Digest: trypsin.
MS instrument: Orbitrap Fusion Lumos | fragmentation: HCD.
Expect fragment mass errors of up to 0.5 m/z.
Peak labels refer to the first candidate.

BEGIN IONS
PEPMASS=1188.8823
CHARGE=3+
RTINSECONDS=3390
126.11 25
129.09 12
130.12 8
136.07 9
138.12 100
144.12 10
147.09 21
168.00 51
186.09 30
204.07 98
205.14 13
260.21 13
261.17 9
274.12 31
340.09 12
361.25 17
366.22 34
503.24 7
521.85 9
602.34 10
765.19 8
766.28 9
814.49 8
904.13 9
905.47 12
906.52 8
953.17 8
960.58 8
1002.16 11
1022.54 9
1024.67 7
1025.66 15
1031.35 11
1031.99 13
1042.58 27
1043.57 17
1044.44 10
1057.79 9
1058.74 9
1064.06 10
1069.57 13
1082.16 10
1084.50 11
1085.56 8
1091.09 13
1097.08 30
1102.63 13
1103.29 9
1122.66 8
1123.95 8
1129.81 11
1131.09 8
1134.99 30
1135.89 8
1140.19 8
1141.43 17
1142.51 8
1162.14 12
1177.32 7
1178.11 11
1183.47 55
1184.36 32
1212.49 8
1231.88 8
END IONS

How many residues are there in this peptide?
The peptide has 29 residues.

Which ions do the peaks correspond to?
y1 +K = 147.09, y2 +I = 260.21, y3 +T = 361.25, y8 = 905.47, y9 +H = 1042.58, y9 2+ = 521.85, y18 2+ = 1069.57, y28 3+ = 1134.99, b4 = 503.24, b5 +V = 602.34, b8 +YYR = 1084.50, b14 2+ = 904.13, b17 2+ +NQN = 1082.16, b19 2+ +NF = 1212.49, b25 3+ = 1031.35, b28 3+ +ITI = 1140.19, y1-H2O = 129.09, immonium Y = 136.07, y8 isotope = 906.52, y9 isotope = 1043.57, b8 isotope = 1085.56

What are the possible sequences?
YPNQVYYRPMDEYSNQNNFVHDCVNITIK
Confidence: almost certain

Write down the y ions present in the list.
y1, y2, y3, y8, y9, y18 and y28.

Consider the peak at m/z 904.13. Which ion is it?
Ion: b14 2+. m/z: 904.13. Corresponds to the first 14 residues (YPNQVYYRPMDEYS), charge 2+.

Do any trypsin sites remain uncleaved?
No, none.